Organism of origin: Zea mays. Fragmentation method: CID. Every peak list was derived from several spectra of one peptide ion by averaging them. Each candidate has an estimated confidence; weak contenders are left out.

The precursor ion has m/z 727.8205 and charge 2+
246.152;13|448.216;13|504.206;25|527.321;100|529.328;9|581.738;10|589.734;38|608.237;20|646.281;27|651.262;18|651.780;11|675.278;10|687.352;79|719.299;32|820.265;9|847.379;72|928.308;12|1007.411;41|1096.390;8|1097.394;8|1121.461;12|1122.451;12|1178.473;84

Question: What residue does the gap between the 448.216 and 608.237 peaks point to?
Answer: For a gap of 160.021, the match is cysteine (C) with carbamidomethylation, with residue mass 160.031.

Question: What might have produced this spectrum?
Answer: YLGNC(+57.02)C(+57.02)C(+57.02)PAIAR (secure)

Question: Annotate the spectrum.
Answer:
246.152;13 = y2|448.216;13 = b4|504.206;25 = y8^2|527.321;100 = y5|529.328;9 = unknown|581.738;10 = unknown|589.734;38 = y10^2|608.237;20 = b5|646.281;27 = y11^2|651.262;18 = unknown|651.780;11 = unknown|675.278;10 = unknown|687.352;79 = y6|719.299;32 = prec-NH3^2|820.265;9 = unknown|847.379;72 = y7|928.308;12 = b7|1007.411;41 = y8|1096.390;8 = b9|1097.394;8 = b9 13C|1121.461;12 = y9|1122.451;12 = y9 13C|1178.473;84 = y10

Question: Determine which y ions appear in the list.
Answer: y2, y5, y6, y7, y8, y9, y10 and y11.

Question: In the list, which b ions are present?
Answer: b4, b5, b7 and b9.